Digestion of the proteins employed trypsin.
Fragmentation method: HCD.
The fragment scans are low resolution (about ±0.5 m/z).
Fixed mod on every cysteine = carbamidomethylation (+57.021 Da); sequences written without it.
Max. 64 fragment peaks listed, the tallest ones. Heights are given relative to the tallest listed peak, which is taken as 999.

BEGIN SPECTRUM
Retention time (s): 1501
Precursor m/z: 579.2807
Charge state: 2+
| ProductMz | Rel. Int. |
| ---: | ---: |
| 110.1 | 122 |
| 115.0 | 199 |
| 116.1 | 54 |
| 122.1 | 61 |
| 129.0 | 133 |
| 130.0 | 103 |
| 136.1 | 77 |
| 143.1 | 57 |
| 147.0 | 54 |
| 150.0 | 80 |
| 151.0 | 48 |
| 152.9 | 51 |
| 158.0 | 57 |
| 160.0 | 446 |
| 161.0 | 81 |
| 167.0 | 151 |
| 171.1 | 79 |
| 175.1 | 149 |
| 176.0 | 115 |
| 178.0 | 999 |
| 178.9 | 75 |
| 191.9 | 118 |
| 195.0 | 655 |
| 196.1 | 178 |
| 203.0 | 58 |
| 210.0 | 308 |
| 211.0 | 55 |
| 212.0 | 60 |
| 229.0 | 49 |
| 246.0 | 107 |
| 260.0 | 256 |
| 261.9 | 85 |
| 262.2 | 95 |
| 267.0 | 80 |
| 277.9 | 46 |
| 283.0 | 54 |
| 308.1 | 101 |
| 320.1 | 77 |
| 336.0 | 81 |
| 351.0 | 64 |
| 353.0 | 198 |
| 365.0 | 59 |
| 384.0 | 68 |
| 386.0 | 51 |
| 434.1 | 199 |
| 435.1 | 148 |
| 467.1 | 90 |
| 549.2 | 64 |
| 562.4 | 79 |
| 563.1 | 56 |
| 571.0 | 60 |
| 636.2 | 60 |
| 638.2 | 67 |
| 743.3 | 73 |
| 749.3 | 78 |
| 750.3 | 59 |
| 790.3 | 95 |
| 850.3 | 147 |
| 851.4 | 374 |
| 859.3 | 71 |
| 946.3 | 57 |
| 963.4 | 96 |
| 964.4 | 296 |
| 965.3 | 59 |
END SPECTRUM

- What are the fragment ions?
  immonium H 110.1
y1-NH3+ 158.0
a2+ 167.0
y1+ 175.1
b2+ 195.0
b3+ 308.1
y4+ 434.1
y5+ 549.2
y6+ 636.2
y7+ 749.3
y8+ 850.3
y9-NH3+ 946.3
y9+ 963.4

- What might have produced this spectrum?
  GHLTLSDSGDR (confident, 99%)

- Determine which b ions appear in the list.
  b2 and b3.

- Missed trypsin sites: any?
  There are none.

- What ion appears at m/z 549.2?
  At m/z 549.2 the ion is y5+, which denotes the last 5 residues (DSGDR), charge 1+.